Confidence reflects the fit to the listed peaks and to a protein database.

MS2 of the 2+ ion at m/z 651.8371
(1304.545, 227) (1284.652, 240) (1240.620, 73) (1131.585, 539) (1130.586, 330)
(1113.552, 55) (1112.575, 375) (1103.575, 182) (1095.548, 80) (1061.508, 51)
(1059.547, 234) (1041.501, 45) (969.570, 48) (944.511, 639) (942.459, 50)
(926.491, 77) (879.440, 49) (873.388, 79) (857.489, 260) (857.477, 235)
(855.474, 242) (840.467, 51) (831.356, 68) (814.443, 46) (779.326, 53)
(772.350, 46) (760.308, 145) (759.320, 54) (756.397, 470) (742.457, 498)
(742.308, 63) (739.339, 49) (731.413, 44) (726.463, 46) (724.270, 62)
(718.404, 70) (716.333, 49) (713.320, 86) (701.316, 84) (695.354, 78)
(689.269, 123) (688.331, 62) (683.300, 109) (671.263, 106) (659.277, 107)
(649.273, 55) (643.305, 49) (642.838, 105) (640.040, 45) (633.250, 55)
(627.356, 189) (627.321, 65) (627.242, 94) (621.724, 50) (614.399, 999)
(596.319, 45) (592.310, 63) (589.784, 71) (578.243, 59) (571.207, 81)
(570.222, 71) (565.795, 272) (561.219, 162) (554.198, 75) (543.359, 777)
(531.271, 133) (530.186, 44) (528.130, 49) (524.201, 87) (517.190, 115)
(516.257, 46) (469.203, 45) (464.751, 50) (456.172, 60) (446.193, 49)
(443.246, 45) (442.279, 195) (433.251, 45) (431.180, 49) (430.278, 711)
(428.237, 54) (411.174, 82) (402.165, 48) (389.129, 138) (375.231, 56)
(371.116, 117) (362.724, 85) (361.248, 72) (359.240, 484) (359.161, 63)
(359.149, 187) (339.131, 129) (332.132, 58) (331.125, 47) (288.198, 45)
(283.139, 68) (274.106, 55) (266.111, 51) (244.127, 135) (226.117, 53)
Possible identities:
* TAADSDQALAAIR 99%
Calculated mass: 1301.6575 Da | Share of listed intensity explained: 52% | Bond coverage: 10 of 12 | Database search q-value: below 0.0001 | Protein match: Nitrogen assimilation regulatory protein ntrX (ntrX, A0A0H3C963) | Species: Caulobacter vibrioides
Peak labels: 226.117 is b3-H2O, 244.127 is b3, 288.198 is y2, 331.125 is internal-SDQ, 359.161 is b4, 359.240 is y3, 389.129 is internal-ADSD, 402.165 is internal-SDQA, 430.278 is y4, 446.193 is b5, 543.359 is y5, 561.219 is b6, 565.795 is y11 2+, 592.310 is y12-H2O 2+, 614.399 is y6, 642.838 is precursor-H2O 2+, 671.263 is b7-H2O, 689.269 is b7, 742.308 is b8-H2O, 742.457 is y7, 760.308 is b8, 840.467 is y8-NH3, 857.489 is y8, 873.388 is b9, 926.491 is y9-H2O, 944.511 is y9, 1059.547 is y10, 1112.575 is y11-H2O, 1113.552 is y11-NH3, 1130.586 is y11

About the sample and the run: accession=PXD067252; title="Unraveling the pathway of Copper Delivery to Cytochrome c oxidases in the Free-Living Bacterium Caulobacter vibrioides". Sample source (organism): Caulobacter vibrioides NA1000. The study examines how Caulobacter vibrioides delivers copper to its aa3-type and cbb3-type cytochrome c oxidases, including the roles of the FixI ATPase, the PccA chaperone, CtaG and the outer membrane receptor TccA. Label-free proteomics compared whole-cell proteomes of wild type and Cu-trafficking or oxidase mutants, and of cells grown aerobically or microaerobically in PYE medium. The sample: strain: NA1000; material: whole cells. The digest was prepared with trypsin. The experiment used timsTOF Pro as its mass spectrometer.